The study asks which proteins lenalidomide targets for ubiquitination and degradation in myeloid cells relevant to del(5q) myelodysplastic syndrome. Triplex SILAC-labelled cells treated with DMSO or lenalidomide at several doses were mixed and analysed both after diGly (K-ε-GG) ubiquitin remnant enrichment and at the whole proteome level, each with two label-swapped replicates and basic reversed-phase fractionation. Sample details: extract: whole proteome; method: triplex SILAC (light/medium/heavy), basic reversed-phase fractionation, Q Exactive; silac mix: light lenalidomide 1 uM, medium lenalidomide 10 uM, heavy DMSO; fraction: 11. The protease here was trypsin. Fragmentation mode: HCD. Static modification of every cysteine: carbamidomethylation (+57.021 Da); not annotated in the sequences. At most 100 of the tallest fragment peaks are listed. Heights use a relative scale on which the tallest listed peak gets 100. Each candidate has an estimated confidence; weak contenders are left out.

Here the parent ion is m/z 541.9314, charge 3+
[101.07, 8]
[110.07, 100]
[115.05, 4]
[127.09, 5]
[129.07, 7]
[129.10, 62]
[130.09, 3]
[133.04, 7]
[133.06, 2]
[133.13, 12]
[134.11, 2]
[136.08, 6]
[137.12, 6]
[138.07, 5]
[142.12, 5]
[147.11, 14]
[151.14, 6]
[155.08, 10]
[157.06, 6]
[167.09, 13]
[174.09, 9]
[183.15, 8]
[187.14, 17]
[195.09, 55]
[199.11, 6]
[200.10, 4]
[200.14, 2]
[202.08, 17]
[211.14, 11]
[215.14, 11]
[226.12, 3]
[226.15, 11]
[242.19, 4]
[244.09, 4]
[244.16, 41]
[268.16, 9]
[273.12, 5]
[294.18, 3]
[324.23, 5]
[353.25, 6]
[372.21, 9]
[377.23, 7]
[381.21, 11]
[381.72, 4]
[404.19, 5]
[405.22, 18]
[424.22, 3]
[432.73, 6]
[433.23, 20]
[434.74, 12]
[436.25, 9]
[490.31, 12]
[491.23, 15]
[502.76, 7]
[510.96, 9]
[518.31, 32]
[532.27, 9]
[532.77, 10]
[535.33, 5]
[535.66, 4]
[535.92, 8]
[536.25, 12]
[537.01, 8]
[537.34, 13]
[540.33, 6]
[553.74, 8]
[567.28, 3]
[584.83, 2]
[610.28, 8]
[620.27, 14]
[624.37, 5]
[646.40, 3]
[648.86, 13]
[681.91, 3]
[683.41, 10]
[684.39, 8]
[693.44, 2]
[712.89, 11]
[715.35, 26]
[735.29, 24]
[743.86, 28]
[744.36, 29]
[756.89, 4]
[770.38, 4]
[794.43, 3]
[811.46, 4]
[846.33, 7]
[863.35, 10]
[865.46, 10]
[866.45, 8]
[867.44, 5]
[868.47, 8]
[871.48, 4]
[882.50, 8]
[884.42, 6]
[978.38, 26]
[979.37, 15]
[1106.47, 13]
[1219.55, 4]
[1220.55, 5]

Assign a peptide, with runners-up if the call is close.
HGPLLKDQDESCPK - 99%

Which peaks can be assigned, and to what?
101.07 -> immonium Q | 110.07 -> immonium H | 127.09 -> internal GP-CO | 129.10 -> y1-H2O | 130.09 -> y1-NH3 | 133.04 -> immonium C(cam) | 147.11 -> y1 | 155.08 -> internal GP | 167.09 -> a2 | 183.15 -> internal PL-CO | 195.09 -> b2 | 211.14 -> internal PL | 226.15 -> y2-H2O | 242.19 -> internal LK | 244.09 -> internal DQ | 244.16 -> y2 | 268.16 -> internal GPL | 324.23 -> internal PLL | 372.21 -> b7-H2O++ | 377.23 -> a4 | 381.21 -> b7++ | 404.19 -> y3 | 405.22 -> b4 | 436.25 -> b8-H2O++ | 490.31 -> a5 | 491.23 -> y4 | 502.76 -> b9++ | 518.31 -> b5 | 535.92 -> parent-H2O+++ | 536.25 -> parent-NH3+++ | 553.74 -> y9++ | 567.28 -> b10++ | 610.28 -> y10++ | 620.27 -> y5 | 646.40 -> b6 | 715.35 -> y12++ | 735.29 -> y6 | 743.86 -> y13++ | 744.36 -> y13++ iso1 | 846.33 -> y7-NH3 | 863.35 -> y7 | 871.48 -> b8-H2O | 978.38 -> y8 | 1106.47 -> y9 | 1219.55 -> y10 | 1220.55 -> y10 iso1

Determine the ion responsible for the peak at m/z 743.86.
At m/z 743.86 the ion is y13++, which denotes the last 13 residues (GPLLKDQDESCPK), charge 2+.

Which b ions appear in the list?
b2, b4, b5, b6, b7, b9 and b10.